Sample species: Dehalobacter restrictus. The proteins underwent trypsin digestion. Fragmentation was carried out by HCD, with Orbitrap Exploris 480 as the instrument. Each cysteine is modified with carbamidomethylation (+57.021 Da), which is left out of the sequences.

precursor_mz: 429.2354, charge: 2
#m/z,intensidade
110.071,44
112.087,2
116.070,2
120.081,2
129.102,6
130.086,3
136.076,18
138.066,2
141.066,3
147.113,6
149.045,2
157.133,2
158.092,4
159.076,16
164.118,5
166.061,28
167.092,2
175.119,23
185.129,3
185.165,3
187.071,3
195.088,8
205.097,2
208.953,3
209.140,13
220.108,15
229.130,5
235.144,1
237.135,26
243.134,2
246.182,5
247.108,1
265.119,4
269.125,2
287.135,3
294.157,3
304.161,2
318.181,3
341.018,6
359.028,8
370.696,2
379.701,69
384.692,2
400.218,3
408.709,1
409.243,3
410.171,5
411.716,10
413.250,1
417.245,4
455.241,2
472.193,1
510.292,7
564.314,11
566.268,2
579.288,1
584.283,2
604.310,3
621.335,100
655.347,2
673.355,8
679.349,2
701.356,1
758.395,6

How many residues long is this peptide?
7 amino acid residues.

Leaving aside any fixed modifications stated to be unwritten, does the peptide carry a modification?
Negative.

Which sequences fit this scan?
VHGFLER 99%

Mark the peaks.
{"175.119": "y1", "304.161": "y2", "417.245": "y3", "564.314": "y4", "621.335": "y5", "758.395": "y6", "379.701": "y6^2", "237.135": "b2", "294.157": "b3", "158.092": "y1-17", "287.135": "y2-17", "400.218": "y3-17", "604.310": "y5-17", "370.696": "y6-18^2", "209.140": "a2", "167.092": "int(HG-28)", "195.088": "int(HG)", "205.097": "int(GF)", "243.134": "int(LE)", "318.181": "int(GFL)", "455.241": "int(HGFL)", "110.071": "immonium H", "112.087": "immonium R-17", "120.081": "immonium F"}